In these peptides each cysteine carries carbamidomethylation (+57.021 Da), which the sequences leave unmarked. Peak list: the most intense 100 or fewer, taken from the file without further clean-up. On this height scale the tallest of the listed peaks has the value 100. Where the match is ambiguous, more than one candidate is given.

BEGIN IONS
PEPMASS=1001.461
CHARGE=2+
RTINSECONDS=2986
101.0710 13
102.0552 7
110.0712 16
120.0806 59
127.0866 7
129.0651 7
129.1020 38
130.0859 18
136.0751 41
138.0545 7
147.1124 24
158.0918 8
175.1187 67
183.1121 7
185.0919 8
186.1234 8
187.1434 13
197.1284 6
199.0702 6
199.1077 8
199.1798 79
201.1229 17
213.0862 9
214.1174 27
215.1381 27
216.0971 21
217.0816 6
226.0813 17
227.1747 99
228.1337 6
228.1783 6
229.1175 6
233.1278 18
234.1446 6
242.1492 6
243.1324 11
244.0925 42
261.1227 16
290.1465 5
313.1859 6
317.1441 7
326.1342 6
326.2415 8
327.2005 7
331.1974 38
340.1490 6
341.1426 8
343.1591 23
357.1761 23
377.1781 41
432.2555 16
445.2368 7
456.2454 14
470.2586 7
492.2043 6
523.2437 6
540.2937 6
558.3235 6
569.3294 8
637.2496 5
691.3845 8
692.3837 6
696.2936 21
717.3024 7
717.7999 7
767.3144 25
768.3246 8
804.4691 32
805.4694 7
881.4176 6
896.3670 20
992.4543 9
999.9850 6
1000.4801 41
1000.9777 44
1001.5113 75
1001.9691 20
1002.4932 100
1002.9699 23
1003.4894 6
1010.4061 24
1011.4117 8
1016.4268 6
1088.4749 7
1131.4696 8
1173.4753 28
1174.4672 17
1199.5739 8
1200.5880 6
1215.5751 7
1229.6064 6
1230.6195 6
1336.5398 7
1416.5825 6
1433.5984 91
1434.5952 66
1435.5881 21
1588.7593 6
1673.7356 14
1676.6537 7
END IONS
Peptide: ILVNEPYYNEAGFDSDR (prob. 0.99)
Modifications: none
Cleavages seen: 12 of 16
Protein match: (E3-independent) E2 ubiquitin-conjugating enzyme (UBE2O, Q9C0C9)
Location: 1072-1088
Precursor neutral mass: 2000.907 Da
Residues whose order the peaks leave open: N4-E5, E10-A11, G12-F13
Labelled peaks: 227.1747 (b2), 1433.5984 (y12), 199.1798 (a2), 175.1187 (y1), 1434.5952 (y12 isotope), 120.0806 (imm(F)), 244.0925 (internal-NE), 377.1781 (y3), 136.0751 (imm(Y)), 1173.4753 (y10), 214.1174 (internal-VN), 1010.4061 (y9), 343.1591 (internal-VNE), 696.2936 (y6), 1435.5881 (y12 2nd isotope), 216.0971 (internal-NE-CO), 896.3670 (y8), 233.1278 (internal-PY-CO), 226.0813 (internal-NE-H2O), 261.1227 (internal-PY), 456.2454 (internal-LVNE), 101.0710 (internal-AG-CO), 992.4543 (prec-H2O^2), 186.1234 (internal-VN-CO), 341.1426 (internal-NEP), 326.2415 (b3), 158.0918 (y1-NH3), 1011.4117 (y9 isotope), 569.3294 (b5), 102.0552 (imm(E)), 1676.6537 (y14), 717.7999 (y12^2 isotope), 1336.5398 (y11), 327.2005 (internal-LVN), 717.3024 (y12^2), 129.0651 (internal-AG), 1416.5825 (y12-NH3), 228.1783 (b2 isotope), 492.2043 (y4), 290.1465 (y2)

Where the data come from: The sample was taken from Homo sapiens. Tandem mass spectra were obtained by HCD.